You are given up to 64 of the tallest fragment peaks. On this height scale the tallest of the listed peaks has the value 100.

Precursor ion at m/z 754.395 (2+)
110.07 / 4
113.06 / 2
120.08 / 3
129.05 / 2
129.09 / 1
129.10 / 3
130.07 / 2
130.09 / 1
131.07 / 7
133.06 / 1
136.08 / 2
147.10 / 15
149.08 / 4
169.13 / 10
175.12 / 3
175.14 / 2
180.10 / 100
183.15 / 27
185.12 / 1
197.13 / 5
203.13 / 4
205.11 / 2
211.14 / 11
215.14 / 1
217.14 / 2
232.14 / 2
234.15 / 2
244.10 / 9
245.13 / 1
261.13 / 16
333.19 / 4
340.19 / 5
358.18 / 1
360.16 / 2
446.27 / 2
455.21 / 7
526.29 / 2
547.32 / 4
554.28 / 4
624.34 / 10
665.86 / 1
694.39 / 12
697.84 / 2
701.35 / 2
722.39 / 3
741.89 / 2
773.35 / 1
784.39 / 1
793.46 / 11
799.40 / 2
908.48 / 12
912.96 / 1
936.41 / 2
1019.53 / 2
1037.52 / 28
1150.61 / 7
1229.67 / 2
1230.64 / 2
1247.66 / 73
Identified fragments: 175.12 [y1 +R]; 232.14 [y2 +G]; 333.19 [y3 +T]; 446.27 [y4 +I]; 547.32 [y5 +T]; 694.39 [y6 +F]; 793.46 [y7 +V]; 908.48 [y8 +D]; 1037.52 [y9 +E]; 1150.61 [y10 +I]; 1247.66 [y11 +P]; 624.34 [y11^2+]; 261.13 [b2 +LM(+15.99)]; 358.18 [b3 +P]; 1230.64 [y11-17]; 197.13 [b2-64]; 722.39 [precursor-64^2+]; 183.15 [int(PI-28)]; 211.14 [int(PI)]; 215.14 [int(TI)]; 340.19 [int(PIE)]; 455.21 [int(PIED)]; 554.28 [int(PIEDV)]; 701.35 [int(PIEDVF)]; 120.08 [Imm-F]
Suggested sequence: LM(+15.99)PIEDVFTITGR
Conf.: high, 99%
Theoretical neutral mass: 1506.7752 Da
Intensity explained: 56%
Backbone bonds with an ion: 11 of 12
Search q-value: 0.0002

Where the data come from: Digestion protease: trypsin. Precursors were fragmented using HCD; instrument: Q Exactive HF.